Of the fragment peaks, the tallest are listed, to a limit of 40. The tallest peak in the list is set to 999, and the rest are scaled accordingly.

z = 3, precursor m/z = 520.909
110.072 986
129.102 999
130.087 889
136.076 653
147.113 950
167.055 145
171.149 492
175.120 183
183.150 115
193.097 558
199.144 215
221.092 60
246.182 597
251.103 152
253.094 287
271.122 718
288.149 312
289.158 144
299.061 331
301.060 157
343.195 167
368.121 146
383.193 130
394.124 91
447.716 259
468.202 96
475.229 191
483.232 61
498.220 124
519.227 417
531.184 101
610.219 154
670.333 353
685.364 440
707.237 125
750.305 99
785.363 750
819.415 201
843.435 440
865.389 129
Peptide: MRPGIDDHDYDVK [99%]
Mods: none
Elemental formula: C66H101N19O23S
Bonds covered: 6 of 12
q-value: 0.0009
Order not fixed by the main ion series: M1-R2, P3-D6, H8-D9, Y10-D11
Assignments:
110.072 986 Imm-H
129.102 999 y1-H2O
130.087 889 y1-NH3
136.076 653 Imm-Y
147.113 950 y1
167.055 145 ?
171.149 492 ?
175.120 183 ?
183.150 115 ?
193.097 558 ?
199.144 215 ?
221.092 60 ?
246.182 597 y2
251.103 152 ?
253.094 287 int DH
271.122 718 b2-NH3
288.149 312 b2
289.158 144 ?
299.061 331 ?
301.060 157 ?
343.195 167 y3-H2O
368.121 146 int DDH
383.193 130 int PGID
394.124 91 int DYD
447.716 259 ?
468.202 96 ?
475.229 191 ?
483.232 61 ?
498.220 124 int PGIDD
519.227 417 b9++
531.184 101 int DHDY
610.219 154 ?
670.333 353 b6
685.364 440 ?
707.237 125 ?
750.305 99 ?
785.363 750 b7
819.415 201 ?
843.435 440 ?
865.389 129 ?

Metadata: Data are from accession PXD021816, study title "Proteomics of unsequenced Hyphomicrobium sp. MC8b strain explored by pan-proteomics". Source organism: Hyphomicrobium sp. MC8b. Sample details: strain: MC8b; material: cells; medium: mineral minimal medium; time: exponential phase; genome: PRJEB40967. The peptides come from proteins digested with trypsin. The instrument used was Q Exactive HF.